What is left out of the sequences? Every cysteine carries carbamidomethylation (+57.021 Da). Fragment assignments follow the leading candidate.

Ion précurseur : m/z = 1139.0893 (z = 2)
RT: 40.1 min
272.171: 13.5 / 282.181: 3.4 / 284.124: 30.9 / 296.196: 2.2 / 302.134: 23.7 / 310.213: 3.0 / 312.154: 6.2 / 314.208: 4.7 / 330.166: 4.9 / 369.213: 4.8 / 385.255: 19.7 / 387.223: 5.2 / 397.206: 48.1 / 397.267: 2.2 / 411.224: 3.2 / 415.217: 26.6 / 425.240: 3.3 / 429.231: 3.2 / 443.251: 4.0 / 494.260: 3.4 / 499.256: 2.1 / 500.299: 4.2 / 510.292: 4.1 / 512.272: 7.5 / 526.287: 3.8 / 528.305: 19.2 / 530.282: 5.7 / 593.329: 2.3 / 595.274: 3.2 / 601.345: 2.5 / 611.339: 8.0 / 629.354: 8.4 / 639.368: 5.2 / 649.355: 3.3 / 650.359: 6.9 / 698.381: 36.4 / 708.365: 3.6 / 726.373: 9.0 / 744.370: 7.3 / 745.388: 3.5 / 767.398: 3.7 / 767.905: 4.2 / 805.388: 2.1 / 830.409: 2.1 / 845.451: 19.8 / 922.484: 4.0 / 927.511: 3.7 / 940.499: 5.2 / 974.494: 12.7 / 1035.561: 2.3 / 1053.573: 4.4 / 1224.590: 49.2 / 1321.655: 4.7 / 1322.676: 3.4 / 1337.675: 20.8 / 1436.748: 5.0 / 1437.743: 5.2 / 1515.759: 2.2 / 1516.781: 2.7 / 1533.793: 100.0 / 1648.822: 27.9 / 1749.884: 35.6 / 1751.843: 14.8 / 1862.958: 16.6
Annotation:
y2+ 272.171
y3+ 385.255
y6+ 698.381
y7+ 845.451
y8+ 974.494
y10+ 1224.590
y11+ 1337.675
y12+ 1436.748
y13+ 1533.793
y13++ 767.398
y14+ 1648.822
y15+ 1749.884
y16+ 1862.958
b3+ 302.134
b4+ 415.217
b5+ 528.305
b6+ 629.354
b7+ 744.370
b9+ 940.499
b10+ 1053.573
y13-NH3+ 1516.781
b3-H2O+ 284.124
b4-H2O+ 397.206
b5-H2O+ 510.292
b6-H2O+ 611.339
b7-H2O+ 726.373
b9-H2O+ 922.484
b10-H2O+ 1035.561
a4+ 387.223
internal SIL-H2O 296.196
internal PVI 310.213
internal DPV 312.154
internal SIL 314.208
internal LTD 330.166
internal DPVI 425.240
internal ILTD 443.251
y13++ isotope 767.905
y12+ isotope 1437.743
Candidate peptides:
1. DVSILTDPVISYEFPTDLPR (near certain, 99%)
Mods: none; Molecular formula: C104H161N23O34; Calculated monoisotopic mass: 2276.1576 Da; Explained intensity: 85%; Bond coverage: 13 of 19; Measured neutral mass: 2276.164 Da; Residues the ladder does not order: D1-S3, S11-Y12, P15-D17, P19-R20

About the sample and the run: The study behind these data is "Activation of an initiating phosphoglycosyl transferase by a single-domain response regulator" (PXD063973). The biological source of the sample is Myxococcus xanthus DK 1622. Experimental condition: strain: DK1622 background; material: cells. The digestion used trypsin. How were the spectra acquired? On Orbitrap Exploris 480, using HCD.